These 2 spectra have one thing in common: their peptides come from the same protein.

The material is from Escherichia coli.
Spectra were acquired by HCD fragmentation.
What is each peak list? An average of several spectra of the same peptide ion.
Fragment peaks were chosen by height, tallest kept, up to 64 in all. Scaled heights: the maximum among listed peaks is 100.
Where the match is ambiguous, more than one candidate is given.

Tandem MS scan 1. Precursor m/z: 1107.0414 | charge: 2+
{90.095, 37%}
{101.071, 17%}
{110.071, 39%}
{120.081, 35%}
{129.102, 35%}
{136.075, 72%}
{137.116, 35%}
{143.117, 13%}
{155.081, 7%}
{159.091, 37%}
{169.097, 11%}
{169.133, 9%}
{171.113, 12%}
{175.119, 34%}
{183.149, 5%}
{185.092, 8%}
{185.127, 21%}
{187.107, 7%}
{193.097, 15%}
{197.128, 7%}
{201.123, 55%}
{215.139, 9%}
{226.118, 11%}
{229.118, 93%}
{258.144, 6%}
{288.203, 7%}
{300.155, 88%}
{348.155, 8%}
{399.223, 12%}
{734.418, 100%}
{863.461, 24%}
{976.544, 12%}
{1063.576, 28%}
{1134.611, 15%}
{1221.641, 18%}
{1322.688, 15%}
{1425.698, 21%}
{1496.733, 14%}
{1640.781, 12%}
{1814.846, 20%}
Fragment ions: Imm-Y = 136.08, internal AV-CO = 143.12, internal VS-H2O = 169.10, internal AV = 171.11, y1 = 175.12, internal PS = 185.09, internal LA = 185.13, internal VS = 187.11, a2 = 201.12, b2 = 229.12, internal AVS = 258.14, y2 = 288.20, b3 = 300.16, internal PSY = 348.16, b4 = 399.22, y6 = 734.42, y7 = 863.46, y8 = 976.54, y9 = 1063.58, y10 = 1134.61, y11 = 1221.64, y12 = 1322.69, y13 = 1425.70, y14 = 1496.73, y16 = 1640.78, y18 = 1814.85
Likeliest peptide: DLAVSSGSACTSASLEPSYVLR
Match confidence: 0.99

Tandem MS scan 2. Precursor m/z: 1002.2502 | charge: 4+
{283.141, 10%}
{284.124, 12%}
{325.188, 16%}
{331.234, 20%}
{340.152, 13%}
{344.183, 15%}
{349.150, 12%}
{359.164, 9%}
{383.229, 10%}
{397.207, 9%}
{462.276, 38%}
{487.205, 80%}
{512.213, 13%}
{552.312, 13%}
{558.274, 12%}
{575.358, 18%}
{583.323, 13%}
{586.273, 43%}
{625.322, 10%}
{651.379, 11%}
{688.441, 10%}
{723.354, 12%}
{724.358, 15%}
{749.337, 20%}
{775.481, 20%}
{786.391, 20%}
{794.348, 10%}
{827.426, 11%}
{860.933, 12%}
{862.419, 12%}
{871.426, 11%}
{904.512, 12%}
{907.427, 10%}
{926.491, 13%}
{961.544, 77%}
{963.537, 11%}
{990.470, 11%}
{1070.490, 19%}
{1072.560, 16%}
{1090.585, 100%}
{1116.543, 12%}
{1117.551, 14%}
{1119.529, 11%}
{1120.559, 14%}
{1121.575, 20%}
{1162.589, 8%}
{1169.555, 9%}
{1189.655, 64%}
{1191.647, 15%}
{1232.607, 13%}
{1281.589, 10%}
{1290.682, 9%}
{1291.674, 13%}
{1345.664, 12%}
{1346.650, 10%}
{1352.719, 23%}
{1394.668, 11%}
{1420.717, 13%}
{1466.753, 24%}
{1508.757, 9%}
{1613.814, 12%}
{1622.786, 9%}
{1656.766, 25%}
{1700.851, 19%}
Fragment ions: internal APN = 283.14, internal PNI = 325.19, y3 = 331.23, b3-H2O = 340.15, internal SFN = 349.15, y4 = 462.28, b4 = 487.21, internal SFNY = 512.21, internal PNILN = 552.31, a5 = 558.27, y5 = 575.36, b5 = 586.27, internal PNILNV = 651.38, y6 = 688.44, b6 = 749.34, y7 = 775.48, b7 = 862.42, y8 = 904.51, y9 = 961.54, b18++ = 990.47, y10-H2O = 1072.56, y10 = 1090.59, y11 = 1189.66, y12 = 1352.72, y26-H2O++ = 1420.72, y13 = 1466.75, y14 = 1613.81, y15 = 1700.85
Likeliest peptide: DIEEVYLNGDLEHGAPNILNVSFNYVEGESLIMALK
Match confidence: 0.99

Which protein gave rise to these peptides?
Cysteine desulfurase IscS (iscS, P0A6B7).

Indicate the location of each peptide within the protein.
DIEEVYLNGDLEHGAPNILNVSFNYVEGESLIMALK (283-318), DLAVSSGSACTSASLEPSYVLR (319-340).

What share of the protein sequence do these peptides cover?
They cover 58 of 404 residues (14%).